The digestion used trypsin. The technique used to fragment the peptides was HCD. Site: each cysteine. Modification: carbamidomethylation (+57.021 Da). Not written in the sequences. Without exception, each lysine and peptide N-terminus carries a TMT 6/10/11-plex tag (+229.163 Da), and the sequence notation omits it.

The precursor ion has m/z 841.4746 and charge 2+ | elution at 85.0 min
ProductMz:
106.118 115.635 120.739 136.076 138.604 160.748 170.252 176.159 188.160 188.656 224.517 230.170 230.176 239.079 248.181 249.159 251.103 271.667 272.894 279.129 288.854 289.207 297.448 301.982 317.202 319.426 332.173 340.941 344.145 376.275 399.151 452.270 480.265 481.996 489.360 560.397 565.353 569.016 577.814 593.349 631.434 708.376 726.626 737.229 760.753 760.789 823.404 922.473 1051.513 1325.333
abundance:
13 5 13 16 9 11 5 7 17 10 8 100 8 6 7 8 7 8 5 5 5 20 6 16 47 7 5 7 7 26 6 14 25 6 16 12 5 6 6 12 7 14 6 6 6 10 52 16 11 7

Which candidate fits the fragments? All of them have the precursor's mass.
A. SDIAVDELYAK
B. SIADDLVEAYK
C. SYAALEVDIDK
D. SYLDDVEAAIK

D fits best. Matched b and y ion counts: 2 for A, 2 for B, 3 for C and 11 for D.

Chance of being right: 0.99
Fragment matches: Imm-Y at 136.076; whole tag at 230.170; a1 at 289.207; b1 at 317.202; internal LDD at 344.145; y1 at 376.275; a2 at 452.270; b2 at 480.265; y2 at 489.360; y3 at 560.397; a3 at 565.353; b3 at 593.349; y4 at 631.434; b4 at 708.376; b5 at 823.404; b6 at 922.473; b7 at 1051.513